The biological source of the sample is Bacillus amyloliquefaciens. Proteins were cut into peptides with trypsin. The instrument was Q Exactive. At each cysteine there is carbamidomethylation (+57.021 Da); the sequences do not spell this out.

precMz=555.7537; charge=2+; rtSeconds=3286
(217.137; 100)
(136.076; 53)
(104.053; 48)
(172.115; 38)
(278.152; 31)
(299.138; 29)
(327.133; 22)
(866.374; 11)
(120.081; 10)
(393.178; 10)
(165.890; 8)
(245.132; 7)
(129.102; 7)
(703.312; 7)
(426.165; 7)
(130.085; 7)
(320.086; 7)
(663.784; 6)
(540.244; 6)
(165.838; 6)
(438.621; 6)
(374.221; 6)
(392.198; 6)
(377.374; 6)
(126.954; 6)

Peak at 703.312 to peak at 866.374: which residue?
The spacing of 163.062 matches tyrosine (Y), whose residue mass is 163.063.

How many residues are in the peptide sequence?
The peptide is 8 residues long.

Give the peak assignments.
278.152 y2 +MK
393.178 y3 +D
540.244 y4 +F
703.312 y5 +Y
866.374 y6 +Y
245.132 b2 +ML
129.102 y1-H2O
130.085 y1-NH3
217.137 a2
299.138 int. YY-CO
327.133 int. YY
426.165 int. YFD
104.053 imm(M)
120.081 imm(F)
136.076 imm(Y)

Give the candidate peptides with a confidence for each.
MLYYFDMK - 0.99